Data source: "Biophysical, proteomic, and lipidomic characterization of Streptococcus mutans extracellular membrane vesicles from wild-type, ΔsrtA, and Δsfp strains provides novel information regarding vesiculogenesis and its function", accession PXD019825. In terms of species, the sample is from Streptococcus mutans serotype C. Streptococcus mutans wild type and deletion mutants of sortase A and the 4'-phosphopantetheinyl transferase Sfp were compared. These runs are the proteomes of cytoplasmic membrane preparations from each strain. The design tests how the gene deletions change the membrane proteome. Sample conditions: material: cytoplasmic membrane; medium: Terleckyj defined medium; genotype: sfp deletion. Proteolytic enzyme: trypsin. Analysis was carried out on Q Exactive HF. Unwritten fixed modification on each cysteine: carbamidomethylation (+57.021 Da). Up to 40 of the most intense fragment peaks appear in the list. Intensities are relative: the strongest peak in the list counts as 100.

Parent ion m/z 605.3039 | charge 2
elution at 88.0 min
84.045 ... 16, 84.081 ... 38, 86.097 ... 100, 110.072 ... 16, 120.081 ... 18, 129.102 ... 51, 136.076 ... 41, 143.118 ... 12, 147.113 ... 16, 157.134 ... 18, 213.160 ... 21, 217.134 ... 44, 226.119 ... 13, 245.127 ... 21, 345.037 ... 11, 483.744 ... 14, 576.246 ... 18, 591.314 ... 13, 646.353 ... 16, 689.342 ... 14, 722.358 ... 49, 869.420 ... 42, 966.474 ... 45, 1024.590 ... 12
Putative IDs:
- GSVPFMAELMK 99%
PTMs: none; Elemental formula: C54H88N12O15S2; Calculated mass: 1208.5934 Da; Precursor mass error: -0.1 ppm; Intensity explained: 76%; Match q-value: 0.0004; Source protein: Hypoxanthine-guanine phosphoribosyltransferase (hpt, Q8DWM8); Neutral mass: 1208.593 Da; Stretches of unproven order: G1-V3, A7-M10
Fragment matches: 147.113 -> y1, 591.314 -> y5, 722.358 -> y6, 869.420 -> y7, 966.474 -> y8, 483.744 -> y8 2+, 129.102 -> y1-H2O, 226.119 -> b3-H2O, 217.134 -> internal PF-CO, 245.127 -> internal PF, 576.246 -> internal PFMAE, 84.045 -> imm(E-H2O), 84.081 -> imm(K-NH3), 86.097 -> imm(L/I), 120.081 -> imm(F)